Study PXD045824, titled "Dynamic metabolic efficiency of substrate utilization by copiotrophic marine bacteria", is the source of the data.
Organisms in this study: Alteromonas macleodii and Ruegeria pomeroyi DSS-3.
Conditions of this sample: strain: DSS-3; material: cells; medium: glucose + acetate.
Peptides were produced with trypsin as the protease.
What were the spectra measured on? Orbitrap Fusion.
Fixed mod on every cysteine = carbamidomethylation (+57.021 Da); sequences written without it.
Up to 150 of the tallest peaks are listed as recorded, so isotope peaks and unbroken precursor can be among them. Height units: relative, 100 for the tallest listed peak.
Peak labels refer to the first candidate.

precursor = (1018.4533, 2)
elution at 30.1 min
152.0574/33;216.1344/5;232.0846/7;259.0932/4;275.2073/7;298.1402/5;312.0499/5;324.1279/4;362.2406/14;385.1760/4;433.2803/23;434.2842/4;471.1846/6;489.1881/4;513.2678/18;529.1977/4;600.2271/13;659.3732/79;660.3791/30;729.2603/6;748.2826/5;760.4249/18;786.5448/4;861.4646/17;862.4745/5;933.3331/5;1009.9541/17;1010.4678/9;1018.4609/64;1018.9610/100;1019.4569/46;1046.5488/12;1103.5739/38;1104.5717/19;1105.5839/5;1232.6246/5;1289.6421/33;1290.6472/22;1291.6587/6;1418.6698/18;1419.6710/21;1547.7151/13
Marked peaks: int. SK at 216.1344; int. EE at 259.0932; y2 at 275.2073; int. PEA at 298.1402; y3 at 362.2406; y4 at 433.2803; y4 13C at 434.2842; b6-H2O at 471.1846; b6 at 489.1881; int. PEASK at 513.2678; b7-H2O at 600.2271; y6 at 659.3732; y6 13C at 660.3791; b8-H2O at 729.2603; y7 at 760.4249; y8 at 861.4646; y8 13C at 862.4745; b10 at 933.3331; precursor-NH3++ at 1009.9541; precursor++ at 1018.4609; precursor++ 13C at 1018.9610; precursor++ 13C2 at 1019.4569; y10 at 1046.5488; y11 at 1103.5739; y11 13C at 1104.5717; y11 13C2 at 1105.5839; y12 at 1232.6246; y13 at 1289.6421; y13 13C at 1290.6472; y13 13C2 at 1291.6587; y14 at 1418.6698; y14 13C at 1419.6710; y15 at 1547.7151
Rank 1: AGSGSEEEGEGGQTTPEASKK - 99%
Mods: none
Elemental formula: C80H130N24O38
Monoisotopic mass: 2034.8978 Da
Intensity explained: 90%
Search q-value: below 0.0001
Residues whose order the peaks leave open: A1-E6, G12-Q13, P16-E17